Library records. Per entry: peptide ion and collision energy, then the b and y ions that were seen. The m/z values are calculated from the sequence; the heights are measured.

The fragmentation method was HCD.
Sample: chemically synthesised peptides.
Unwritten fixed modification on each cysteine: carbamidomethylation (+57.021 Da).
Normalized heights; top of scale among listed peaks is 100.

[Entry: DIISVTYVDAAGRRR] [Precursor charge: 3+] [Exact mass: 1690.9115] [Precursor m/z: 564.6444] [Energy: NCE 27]
"m/z","INTENSITY","assignment"
"732.408","73","y13++"
"675.865","100","y12++"
"632.349","26","y11++"
"582.815","45","y10++"
"532.291","13","y9++"
"450.760","2","y8++"
"429.234","5","b4"
"343.712","6","y6++"
"342.202","11","b3"
"229.118","41","b2"
"175.119","14","y1"
$$$$

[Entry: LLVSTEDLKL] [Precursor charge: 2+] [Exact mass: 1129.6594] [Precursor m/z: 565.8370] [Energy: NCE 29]
"m/z","INTENSITY","assignment"
"1017.583","7","y9"
"999.572","1","b9"
"904.499","58","y8"
"871.477","1","b8"
"805.430","37","y7"
"758.393","2","b7"
"718.398","8","y6"
"643.366","1","b6"
"617.350","4","y5"
"509.295","1","y9++"
"500.290","1","b9++"
"488.308","3","y4"
"452.753","3","y8++"
"413.276","2","b4"
"403.219","1","y7++"
"373.281","8","y3"
"359.703","1","y6++"
"326.244","9","b3"
"260.197","13","y2"
"227.175","100","b2"
"132.102","2","y1"
$$$$

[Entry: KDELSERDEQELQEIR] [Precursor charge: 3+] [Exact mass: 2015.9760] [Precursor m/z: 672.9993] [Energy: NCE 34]
"m/z","INTENSITY","assignment"
"1159.559","3","y9"
"1102.501","3","b9"
"1044.532","8","y8"
"944.948","100","y15++"
"915.489","11","y7"
"887.434","45","y14++"
"822.913","33","y13++"
"787.431","10","y6"
"766.371","32","y12++"
"722.855","7","y11++"
"680.305","5","b11++"
"658.388","12","y5"
"545.304","14","y4"
"417.246","7","y3"
"373.172","3","b3"
"288.203","35","y2"
"244.129","9","b2"
"175.119","58","y1"
$$$$

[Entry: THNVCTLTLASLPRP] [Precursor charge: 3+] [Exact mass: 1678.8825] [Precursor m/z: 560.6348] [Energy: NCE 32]
"m/z","INTENSITY","assignment"
"927.435","13","b8"
"854.509","40","y8"
"826.388","9","b7"
"753.462","40","y7"
"713.304","26","b6"
"640.378","100","y6"
"612.256","12","b5"
"569.341","77","y5"
"482.309","13","y4"
"464.221","12","b8++"
"452.225","18","b4"
"413.697","5","b7++"
"369.224","49","y3"
"357.155","4","b6++"
"353.157","9","b3"
"272.172","5","y2"
"239.114","21","b2"
$$$$

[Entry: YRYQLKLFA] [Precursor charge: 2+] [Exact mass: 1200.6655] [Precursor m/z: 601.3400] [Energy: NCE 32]
"m/z","INTENSITY","assignment"
"965.557","36","b7"
"852.473","97","b6"
"724.378","70","b5"
"611.294","19","b4"
"556.816","32","b8++"
"483.282","100","b7++"
"350.207","8","y3"
"237.123","73","y2"
$$$$

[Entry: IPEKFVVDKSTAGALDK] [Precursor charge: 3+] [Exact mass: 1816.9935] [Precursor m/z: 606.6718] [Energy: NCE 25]
"m/z","INTENSITY","assignment"
"1104.589","10","y11"
"1005.521","15","y10"
"928.514","14","b8"
"890.494","11","y9"
"852.962","100","y16++"
"836.451","13","b16++"
"813.487","11","b7"
"804.436","46","y15++"
"778.938","5","b15++"
"762.399","68","y8"
"739.914","34","y14++"
"722.396","12","b14++"
"714.419","10","b6"
"675.867","22","y13++"
"675.367","31","y7"
"658.366","9","b12++"
"615.350","6","b5"
"602.333","24","y12++"
"574.320","24","y6"
"572.324","9","b10++"
"552.798","11","y11++"
"528.808","21","b9++"
"503.282","36","y5"
"468.282","9","b4"
"446.261","21","y4"
"445.751","30","y9++"
"375.224","12","y3"
"340.187","9","b3"
"262.140","27","y2"
"211.144","21","b2"
"147.113","44","y1"
$$$$